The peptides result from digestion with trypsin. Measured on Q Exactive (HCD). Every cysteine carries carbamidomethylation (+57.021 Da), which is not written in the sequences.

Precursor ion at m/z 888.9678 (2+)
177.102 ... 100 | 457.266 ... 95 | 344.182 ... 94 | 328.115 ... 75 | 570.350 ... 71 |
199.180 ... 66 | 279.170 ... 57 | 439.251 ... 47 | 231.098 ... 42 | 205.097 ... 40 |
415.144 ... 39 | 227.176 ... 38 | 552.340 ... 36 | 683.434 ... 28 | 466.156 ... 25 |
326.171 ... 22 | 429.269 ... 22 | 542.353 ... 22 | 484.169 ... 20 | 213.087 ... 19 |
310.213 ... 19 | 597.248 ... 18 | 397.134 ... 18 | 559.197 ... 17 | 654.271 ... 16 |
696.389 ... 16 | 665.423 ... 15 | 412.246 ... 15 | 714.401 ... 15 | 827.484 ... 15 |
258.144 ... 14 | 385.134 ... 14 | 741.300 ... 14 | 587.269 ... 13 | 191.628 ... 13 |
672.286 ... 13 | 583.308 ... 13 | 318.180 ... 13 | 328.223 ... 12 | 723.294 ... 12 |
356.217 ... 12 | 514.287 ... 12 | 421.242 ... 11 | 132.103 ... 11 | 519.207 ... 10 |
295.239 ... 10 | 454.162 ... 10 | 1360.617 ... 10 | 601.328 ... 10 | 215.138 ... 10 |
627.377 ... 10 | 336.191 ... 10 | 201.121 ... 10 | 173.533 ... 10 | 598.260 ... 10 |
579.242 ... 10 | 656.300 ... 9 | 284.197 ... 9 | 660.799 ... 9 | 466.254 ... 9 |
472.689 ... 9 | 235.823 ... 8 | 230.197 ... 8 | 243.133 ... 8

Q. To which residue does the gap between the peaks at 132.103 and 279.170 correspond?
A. That is a gap of 147.067, so it matches phenylalanine (F) (residue mass 147.068).

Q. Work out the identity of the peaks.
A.
457.266,b4+
344.182,int ITE
328.115,int PDD
570.350,b5+
199.180,a2+
279.170,y2+
439.251,b4-H2O+
415.144,int SPDD
227.176,b2+
552.340,b5-H2O+
683.434,b6+
326.171,int ITE-H2O
429.269,a4+
542.353,a5+
310.213,b3-H2O+
665.423,b6-H2O+
827.484,b8+
258.144,int IGS
318.180,y3-H2O+
328.223,b3+
356.217,int ELI
132.103,y1+
336.191,y3+
284.197,int LIG

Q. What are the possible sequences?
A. LITELIGSPDDSSLGFL [99%]

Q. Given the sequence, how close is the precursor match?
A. theoretical_mz=888.9669; error=+1.0 ppm.

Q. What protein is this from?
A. Mitogen-activated protein kinase 4 (MPK4, Q39024), residues 255 to 271; it is shared, with other genes numbering 4.